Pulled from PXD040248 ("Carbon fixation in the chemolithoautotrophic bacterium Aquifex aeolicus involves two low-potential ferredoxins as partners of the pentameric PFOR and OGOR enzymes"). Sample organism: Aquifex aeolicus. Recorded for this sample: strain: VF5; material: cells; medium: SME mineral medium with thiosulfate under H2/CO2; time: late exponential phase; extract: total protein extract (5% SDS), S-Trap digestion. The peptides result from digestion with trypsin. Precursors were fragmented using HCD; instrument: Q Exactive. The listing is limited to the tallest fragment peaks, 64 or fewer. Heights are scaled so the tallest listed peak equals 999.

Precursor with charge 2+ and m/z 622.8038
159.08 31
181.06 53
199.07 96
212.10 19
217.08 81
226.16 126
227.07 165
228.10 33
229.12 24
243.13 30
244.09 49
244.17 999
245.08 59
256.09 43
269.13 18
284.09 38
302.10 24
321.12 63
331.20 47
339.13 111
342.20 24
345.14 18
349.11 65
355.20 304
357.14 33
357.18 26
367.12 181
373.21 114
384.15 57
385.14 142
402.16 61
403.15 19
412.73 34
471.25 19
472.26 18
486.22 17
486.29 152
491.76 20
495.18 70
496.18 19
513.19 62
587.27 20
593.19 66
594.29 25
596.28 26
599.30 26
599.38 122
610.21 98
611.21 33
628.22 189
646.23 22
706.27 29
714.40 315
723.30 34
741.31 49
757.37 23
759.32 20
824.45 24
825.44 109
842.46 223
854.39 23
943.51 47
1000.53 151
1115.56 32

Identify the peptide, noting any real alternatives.
EDGTQDILEPK
Assignment confidence: secure, 99%

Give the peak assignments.
159.08 → int GT
217.08 → a2
226.16 → y2-H2O
227.07 → b2-H2O
229.12 → int DI
243.13 → int LE
244.09 → int QD
244.17 → y2
245.08 → b2
284.09 → b3-H2O
302.10 → b3
342.20 → int DIL
345.14 → int TQD
355.20 → y3-H2O
357.18 → int QDI
373.21 → y3
385.14 → b4-H2O
402.16 → int DGTQ
403.15 → b4
412.73 → y7-H2O²⁺
471.25 → int DILE
472.26 → y8²⁺
486.29 → y4
491.76 → y9-H2O²⁺
513.19 → b5-H2O
599.38 → y5
628.22 → b6-H2O
646.23 → b6
714.40 → y6
741.31 → b7-H2O
759.32 → b7
824.45 → y7-H2O
825.44 → y7-NH3
842.46 → y7
854.39 → b8-H2O
943.51 → y8
1000.53 → y9
1115.56 → y10

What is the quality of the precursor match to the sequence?
Since the calculated m/z is 622.8039, the error works out to -0.1 ppm.

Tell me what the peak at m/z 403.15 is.
The peak at m/z 403.15 is b4: the first 4 residues (EDGT), charge 1+.

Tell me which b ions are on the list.
b2, b3, b4, b6 and b7.